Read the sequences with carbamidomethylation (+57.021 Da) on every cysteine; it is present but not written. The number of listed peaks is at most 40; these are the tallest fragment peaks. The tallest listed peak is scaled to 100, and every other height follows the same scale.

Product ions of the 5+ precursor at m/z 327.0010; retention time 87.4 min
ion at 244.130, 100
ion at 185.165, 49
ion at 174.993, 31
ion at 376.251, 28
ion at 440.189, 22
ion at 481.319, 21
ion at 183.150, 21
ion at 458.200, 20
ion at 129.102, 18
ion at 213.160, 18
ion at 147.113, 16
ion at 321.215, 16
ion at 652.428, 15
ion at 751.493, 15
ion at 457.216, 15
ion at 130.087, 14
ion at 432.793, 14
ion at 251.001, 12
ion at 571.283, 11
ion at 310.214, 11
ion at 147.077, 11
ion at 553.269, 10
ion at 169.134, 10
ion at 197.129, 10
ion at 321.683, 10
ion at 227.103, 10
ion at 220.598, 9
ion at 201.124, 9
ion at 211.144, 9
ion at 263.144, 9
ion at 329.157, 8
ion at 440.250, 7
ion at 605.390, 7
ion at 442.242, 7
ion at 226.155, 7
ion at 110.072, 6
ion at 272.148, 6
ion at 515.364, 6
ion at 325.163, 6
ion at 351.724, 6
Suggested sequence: VEGRDIPIVHRVIK
Certainty: 99%
Alternatives: none
Molecular formula: C73H127N23O19
Precursor mass error: +0.5 ppm
Organism: Homo sapiens
Residues whose order the peaks leave open: V1-R4, D5-I6, R11-I13
Marked peaks:
| m/z | ion |
|---|---|
| 147.113 | y1 |
| 515.364 | y4 |
| 652.428 | y5 |
| 751.493 | y6 |
| 376.251 | y6^2 |
| 432.793 | y7^2 |
| 481.319 | y8^2 |
| 321.215 | y8^3 |
| 442.242 | b4 |
| 129.102 | y1-H2O |
| 130.087 | y1-NH3 |
| 201.124 | a2 |
| 310.214 | internal PIV |
| 329.157 | internal GRD |
| 458.200 | internal EGRD |
| 110.072 | imm. H |

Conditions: The sample was sourced from Homo sapiens. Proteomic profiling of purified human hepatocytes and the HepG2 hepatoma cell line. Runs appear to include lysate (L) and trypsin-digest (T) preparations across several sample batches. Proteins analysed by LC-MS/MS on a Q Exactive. Recorded for this sample: method: Q Exactive, LC-MS/MS. Proteins were digested with trypsin. Ion dissociation was performed by HCD.